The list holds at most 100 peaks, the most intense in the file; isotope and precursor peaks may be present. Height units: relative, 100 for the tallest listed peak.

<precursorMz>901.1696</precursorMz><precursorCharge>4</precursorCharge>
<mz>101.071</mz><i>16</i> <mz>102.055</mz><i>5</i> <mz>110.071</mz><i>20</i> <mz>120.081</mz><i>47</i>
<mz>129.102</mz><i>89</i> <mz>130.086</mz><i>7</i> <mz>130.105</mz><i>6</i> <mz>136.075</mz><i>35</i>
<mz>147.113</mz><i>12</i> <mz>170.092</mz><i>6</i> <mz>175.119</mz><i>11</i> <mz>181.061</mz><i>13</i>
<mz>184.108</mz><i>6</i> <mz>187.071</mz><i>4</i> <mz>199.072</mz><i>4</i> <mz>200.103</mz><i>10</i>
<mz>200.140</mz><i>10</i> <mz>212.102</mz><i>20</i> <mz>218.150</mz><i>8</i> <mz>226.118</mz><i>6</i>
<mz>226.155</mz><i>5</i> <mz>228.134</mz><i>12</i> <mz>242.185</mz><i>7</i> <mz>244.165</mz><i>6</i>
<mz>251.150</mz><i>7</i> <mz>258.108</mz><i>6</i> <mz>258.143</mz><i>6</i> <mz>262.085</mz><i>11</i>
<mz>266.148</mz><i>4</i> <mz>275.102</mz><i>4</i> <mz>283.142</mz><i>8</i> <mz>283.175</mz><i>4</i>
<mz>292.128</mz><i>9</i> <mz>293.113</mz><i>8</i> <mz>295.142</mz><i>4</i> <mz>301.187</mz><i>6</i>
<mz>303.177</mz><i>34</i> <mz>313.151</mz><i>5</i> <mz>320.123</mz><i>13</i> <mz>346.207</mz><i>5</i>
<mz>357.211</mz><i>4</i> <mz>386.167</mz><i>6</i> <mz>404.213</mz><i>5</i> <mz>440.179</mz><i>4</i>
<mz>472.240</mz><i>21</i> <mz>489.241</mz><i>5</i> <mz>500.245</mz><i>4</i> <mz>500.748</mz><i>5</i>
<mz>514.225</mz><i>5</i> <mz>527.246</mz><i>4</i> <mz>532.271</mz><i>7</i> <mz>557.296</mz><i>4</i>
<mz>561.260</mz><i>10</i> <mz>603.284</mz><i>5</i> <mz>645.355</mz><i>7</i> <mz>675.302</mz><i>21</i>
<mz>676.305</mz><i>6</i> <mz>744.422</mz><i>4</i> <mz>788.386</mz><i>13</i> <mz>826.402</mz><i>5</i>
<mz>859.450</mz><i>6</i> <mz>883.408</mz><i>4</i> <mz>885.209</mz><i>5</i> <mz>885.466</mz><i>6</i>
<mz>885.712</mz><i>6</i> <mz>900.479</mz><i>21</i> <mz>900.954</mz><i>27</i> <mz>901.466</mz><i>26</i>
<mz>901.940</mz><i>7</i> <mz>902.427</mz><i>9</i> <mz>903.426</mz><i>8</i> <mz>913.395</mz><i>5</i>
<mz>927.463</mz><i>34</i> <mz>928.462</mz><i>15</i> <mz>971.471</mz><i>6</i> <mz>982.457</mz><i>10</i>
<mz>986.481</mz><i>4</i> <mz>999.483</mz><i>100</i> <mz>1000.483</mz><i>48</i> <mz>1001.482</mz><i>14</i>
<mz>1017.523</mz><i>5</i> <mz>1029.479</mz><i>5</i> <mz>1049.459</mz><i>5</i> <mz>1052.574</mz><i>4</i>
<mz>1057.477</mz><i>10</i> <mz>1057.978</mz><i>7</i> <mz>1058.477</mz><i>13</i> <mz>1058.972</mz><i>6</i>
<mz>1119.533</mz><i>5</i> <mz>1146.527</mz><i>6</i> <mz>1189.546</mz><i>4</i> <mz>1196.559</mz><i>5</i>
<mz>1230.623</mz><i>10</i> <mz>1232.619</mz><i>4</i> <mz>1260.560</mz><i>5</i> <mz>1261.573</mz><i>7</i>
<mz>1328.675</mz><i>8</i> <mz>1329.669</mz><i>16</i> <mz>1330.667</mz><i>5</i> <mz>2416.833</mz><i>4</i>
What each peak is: 999.483 [y8], 1000.483 [y8 isotope], 120.081 [imm F], 136.075 [imm Y], 303.177 [y2], 675.302 [y5], 101.071 [imm Q], 1001.482 [y8 2nd isotope], 1058.477 [b18++], 788.386 [y6], 175.119 [y1], 982.457 [y8-NH3], 561.260 [y4], 1057.477 [b27+++], 1261.573 [b11], 676.305 [y5 isotope], 1058.972 [b18++ isotope], 1146.527 [y9], 258.108 [b3], 386.167 [b4], 1196.559 [y10-CH4SO], 500.748 [y8++ isotope], 514.225 [b5], 1049.459 [b18-H2O++], 102.055 [imm E], 1260.560 [y10], 440.179 [internal-FYE], 883.408 [y29++++], 500.245 [y8++], 187.071 [b2]
Top candidate: ADAQQNKFN[Deamidated]KDQQ[Deamidated]SAFYEILNM[Oxidation]PNLNEEQR - very low; or ADAQQN[Deamidated]KFNKDQQ[Deamidated]SAFYEILNM[Oxidation]PNLNEEQR - very low; or ADAQQNKFN[Deamidated]KDQ[Deamidated]QSAFYEILNM[Oxidation]PNLNEEQR - very low; or ADAQQN[Deamidated]KFNKDQ[Deamidated]QSAFYEILNM[Oxidation]PNLNEEQR - very low
Protein: Immunoglobulin G-binding protein A (spa, P38507)
Taxon: Staphylococcus aureus
Neutral mass: 3600.649 Da

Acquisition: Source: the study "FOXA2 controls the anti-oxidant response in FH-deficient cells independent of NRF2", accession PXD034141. The sample was prepared from Mus musculus. Sample conditions: strain: Fh1fl/fl cell line; material: cells; genotype: wild type (Fh1 floxed); time: 48 hours culture; extract: RIME immunoprecipitation, on-bead tryptic digest. Enzymatic digestion was performed using trypsin. These are HCD spectra acquired on Q Exactive HF.